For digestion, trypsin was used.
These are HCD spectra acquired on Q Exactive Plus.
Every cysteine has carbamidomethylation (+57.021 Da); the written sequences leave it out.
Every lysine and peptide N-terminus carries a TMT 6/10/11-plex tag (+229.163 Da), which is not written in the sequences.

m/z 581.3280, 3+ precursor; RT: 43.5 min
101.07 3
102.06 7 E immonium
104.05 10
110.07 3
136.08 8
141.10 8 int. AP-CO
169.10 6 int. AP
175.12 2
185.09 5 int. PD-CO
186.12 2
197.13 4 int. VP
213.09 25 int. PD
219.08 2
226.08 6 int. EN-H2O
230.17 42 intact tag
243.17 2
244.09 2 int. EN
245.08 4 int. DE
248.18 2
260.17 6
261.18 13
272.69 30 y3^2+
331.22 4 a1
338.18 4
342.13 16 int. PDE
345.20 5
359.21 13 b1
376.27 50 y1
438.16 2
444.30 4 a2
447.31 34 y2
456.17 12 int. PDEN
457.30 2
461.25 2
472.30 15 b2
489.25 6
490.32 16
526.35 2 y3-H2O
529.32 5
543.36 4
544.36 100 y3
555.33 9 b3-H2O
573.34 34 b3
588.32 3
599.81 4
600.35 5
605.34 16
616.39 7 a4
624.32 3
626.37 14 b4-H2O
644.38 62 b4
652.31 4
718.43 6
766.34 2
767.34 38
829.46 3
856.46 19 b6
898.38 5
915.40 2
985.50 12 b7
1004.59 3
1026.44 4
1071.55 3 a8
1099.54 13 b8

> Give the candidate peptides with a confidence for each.
ELTAPDENVPAK
Reliability: 0.99

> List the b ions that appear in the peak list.
b1, b2, b3, b4, b6, b7 and b8.

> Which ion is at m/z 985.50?
The m/z 985.50 peak is b7, meaning the first 7 residues (ELTAPDE), charge 1+.

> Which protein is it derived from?
DNA topoisomerase 1 (Top1, Q04750), residues 606 to 617.